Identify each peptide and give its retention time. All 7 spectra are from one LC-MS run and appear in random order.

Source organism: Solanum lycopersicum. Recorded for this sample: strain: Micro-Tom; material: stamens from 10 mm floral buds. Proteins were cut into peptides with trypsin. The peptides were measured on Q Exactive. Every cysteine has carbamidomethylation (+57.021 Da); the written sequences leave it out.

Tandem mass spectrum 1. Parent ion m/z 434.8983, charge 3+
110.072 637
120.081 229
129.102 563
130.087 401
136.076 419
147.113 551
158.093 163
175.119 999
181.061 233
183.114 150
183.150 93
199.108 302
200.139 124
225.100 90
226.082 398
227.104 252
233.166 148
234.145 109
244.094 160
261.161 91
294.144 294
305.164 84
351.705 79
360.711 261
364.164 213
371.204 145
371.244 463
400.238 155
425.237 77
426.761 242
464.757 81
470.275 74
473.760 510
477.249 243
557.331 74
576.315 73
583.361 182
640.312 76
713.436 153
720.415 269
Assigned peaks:
mz,ion
110.072,immonium H
129.102,y1-H2O
130.087,y1-NH3
147.113,y1
226.082,b2-H2O
244.094,b2
351.705,y6-H2O++
360.711,y6++
364.164,int. PEH
371.204,y3
425.237,y7++
464.757,y8-H2O++
470.275,y4
473.760,y8++
477.249,int. IPEH
576.315,int. PEHLV
583.361,y5
720.415,y6
Sequences that fit: {"ENIPEHLVSHK": "99%"}
Elution time: 35.9 minutes

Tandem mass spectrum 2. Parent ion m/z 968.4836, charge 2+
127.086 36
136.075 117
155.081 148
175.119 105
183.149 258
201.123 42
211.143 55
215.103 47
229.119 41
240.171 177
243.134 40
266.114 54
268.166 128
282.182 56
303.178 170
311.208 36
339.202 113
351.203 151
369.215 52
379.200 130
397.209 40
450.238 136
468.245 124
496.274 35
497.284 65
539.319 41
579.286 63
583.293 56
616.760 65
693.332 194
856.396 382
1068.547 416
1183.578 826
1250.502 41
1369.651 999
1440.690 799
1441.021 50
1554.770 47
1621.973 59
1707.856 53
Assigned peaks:
mz,ion
127.086,int. GP-CO
136.075,immonium Y
155.081,int. GP
175.119,y1
183.149,int. PI-CO
201.123,a2
211.143,int. PI
215.103,int. DV
229.119,b2
268.166,int. GPI
282.182,int. PIA
303.178,y2
339.202,int. GPIA
397.209,int. EGPI
496.274,b5
579.286,y4
583.293,y9-H2O++
693.332,y5
856.396,y6
1068.547,y8
1183.578,y9
1369.651,y10
1440.690,y11
1707.856,y14
Sequences that fit: {"VEGPIAWDVLYNFEQR": "98%"}
Elution time: 103.8 minutes

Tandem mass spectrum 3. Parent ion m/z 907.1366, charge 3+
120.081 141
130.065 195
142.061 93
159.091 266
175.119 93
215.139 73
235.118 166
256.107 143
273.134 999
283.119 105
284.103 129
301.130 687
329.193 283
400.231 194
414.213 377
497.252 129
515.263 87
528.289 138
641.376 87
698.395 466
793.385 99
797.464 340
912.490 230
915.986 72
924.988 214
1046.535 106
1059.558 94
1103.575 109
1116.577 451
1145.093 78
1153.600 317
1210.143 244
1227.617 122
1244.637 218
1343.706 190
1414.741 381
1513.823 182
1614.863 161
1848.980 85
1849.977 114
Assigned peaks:
mz,ion
120.081,immonium F
159.091,immonium W
175.119,y1
215.139,int. IT
235.118,int. PH
273.134,a2
283.119,b2-H2O
284.103,b2-NH3
301.130,b2
329.193,y3
400.231,y4
414.213,b3
497.252,b4-H2O
515.263,b4
528.289,y5
641.376,y6
698.395,y7
797.464,y8
912.490,y9
915.986,y18-H2O++
924.988,y18++
1046.535,y20++
1059.558,y10
1116.577,y11
1145.093,y22-NH3++
1153.600,y22++
1210.143,y23++
1227.617,y12-NH3
1244.637,y12
1343.706,y13
1414.741,y14
1513.823,y15
1614.863,y16
1848.980,y18
1849.977,y18 isotope
Sequences that fit: {"NWITINEPHTVAVQGFDVGLQAPGR": "99%"}
Elution time: 86.4 minutes

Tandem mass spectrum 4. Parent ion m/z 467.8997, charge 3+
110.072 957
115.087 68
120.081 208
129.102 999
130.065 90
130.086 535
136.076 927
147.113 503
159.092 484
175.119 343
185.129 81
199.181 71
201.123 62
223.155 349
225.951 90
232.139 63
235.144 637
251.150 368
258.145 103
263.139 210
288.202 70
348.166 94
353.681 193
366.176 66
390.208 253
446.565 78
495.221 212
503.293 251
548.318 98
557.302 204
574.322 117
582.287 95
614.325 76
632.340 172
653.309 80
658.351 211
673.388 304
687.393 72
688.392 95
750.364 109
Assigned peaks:
mz,ion
110.072,immonium H
129.102,y1-H2O
130.086,y1-NH3
147.113,y1
159.092,immonium W
223.155,a2
251.150,b2
258.145,int. KE
348.166,b3-H2O
366.176,b3
390.208,y3
446.565,p-CH4SO+++
495.221,b4
503.293,y4
614.325,y5-H2O
632.340,y5
Sequences that fit: {"HLDEM[Oxidation]KELGWK": "99%"}
Elution time: 40.6 minutes

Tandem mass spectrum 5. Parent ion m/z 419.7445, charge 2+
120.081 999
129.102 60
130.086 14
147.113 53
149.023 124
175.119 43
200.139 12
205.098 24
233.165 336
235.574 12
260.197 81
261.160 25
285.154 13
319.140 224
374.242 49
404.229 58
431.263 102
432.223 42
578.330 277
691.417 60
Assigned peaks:
mz,ion
120.081,immonium F
129.102,y1-H2O
130.086,y1-NH3
147.113,y1
205.098,int. FG
233.165,a2
260.197,y2
261.160,b2
285.154,int. GNL
319.140,int. FGN
374.242,y3
431.263,y4
432.223,int. LFGN
578.330,y5
691.417,y6
Sequences that fit: {"FLFGNLK": "99%"}
Elution time: 73.8 minutes

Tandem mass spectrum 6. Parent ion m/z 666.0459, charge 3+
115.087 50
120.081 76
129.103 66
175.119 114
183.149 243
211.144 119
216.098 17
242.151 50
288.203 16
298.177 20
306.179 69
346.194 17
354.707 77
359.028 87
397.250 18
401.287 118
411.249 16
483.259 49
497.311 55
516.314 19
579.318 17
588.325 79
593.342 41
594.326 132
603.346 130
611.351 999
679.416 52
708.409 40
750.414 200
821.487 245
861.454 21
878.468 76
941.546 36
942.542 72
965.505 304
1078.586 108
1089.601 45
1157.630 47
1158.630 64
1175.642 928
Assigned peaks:
mz,ion
120.081,immonium F
175.119,y1
183.149,int. PL-CO
211.144,int. PL
216.098,int. SQ
288.203,y2
298.177,int. PLS
306.179,b6++
346.194,b7-NH3++
354.707,b7++
401.287,y3
411.249,b8++
483.259,y8++
497.311,b5
516.314,y4
579.318,y10-H2O++
588.325,y10++
593.342,b6-H2O
594.326,b6-NH3
603.346,y5
611.351,b6
708.409,b7
750.414,y6
821.487,b8
861.454,y7-NH3
878.468,y7
965.505,y8
1078.586,y9
1157.630,y10-H2O
1158.630,y10-H2O isotope
1175.642,y10
Sequences that fit: {"KPASLNPLPLSQFSDLIR": "99%"}
Elution time: 95.4 minutes

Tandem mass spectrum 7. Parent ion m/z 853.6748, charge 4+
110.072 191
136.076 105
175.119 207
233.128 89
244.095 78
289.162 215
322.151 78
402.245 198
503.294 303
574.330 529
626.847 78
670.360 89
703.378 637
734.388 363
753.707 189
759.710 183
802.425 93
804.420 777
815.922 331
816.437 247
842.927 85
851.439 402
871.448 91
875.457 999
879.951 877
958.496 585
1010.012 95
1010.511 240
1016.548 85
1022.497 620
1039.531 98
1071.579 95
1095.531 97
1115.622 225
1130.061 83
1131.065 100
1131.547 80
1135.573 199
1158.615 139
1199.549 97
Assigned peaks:
mz,ion
110.072,immonium H
136.076,immonium Y
175.119,y1
289.162,y2
322.151,b3-H2O
402.245,y3
503.294,y4
574.330,y5
626.847,b11++
670.360,b12++
734.388,b14++
759.710,b22+++
804.420,y7
815.922,b15++
842.927,b16-NH3++
851.439,b16++
875.457,y8
879.951,b17++
958.496,y9-CH4SO
1010.012,b19++
1016.548,b9
1022.497,y9
1071.579,y10-CH4SO
1095.531,b21++
1115.622,b10
1130.061,b22-H2O++
1135.573,y10
1158.615,y11-CH4SO
Sequences that fit: {"NPQHLLLEAVHSAGYAGPYGNSLM[Oxidation]ATEATINR": "98%"}
Elution time: 81.2 minutes